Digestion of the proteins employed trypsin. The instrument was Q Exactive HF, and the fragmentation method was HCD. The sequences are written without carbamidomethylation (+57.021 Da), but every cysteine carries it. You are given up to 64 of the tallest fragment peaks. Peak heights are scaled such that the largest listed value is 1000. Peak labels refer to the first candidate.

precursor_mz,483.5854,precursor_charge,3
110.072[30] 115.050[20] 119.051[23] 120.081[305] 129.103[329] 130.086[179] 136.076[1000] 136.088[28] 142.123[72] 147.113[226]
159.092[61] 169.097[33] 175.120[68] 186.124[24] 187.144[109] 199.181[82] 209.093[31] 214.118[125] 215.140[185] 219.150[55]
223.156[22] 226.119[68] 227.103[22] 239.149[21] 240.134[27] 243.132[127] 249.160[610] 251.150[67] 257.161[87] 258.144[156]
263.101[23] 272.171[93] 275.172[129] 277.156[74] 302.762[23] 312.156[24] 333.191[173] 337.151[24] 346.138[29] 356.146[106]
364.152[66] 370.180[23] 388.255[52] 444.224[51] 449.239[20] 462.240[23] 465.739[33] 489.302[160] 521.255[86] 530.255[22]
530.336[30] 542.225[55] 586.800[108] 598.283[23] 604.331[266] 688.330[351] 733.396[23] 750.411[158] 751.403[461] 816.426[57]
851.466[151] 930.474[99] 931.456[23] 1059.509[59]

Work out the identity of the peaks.
136.076 Imm-Y
249.160 a2
688.330 y5
129.103 y1-H2O
147.113 y1
215.140 internal-IE-CO
130.086 y1-NH3
333.191 y2
243.132 internal-IE
586.800 y9++
356.146 internal-PEE
930.474 y7
521.255 y8-H2O++
277.156 b2
159.092 Imm-W
1059.509 y8
816.426 y6
542.225 internal-PEEW
444.224 y3-H2O
465.739 y7++
209.093 internal-PE-H2O
462.240 y3
227.103 internal-PE
530.255 y8++

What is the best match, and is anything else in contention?
YIIENKPEEWK
Est. probability: 99%

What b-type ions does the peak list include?
b2.

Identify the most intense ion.
The ion Imm-Y accounts for m/z 136.076: the immonium ion of tyrosine.

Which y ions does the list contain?
y1, y2, y3, y5, y6, y7, y8 and y9.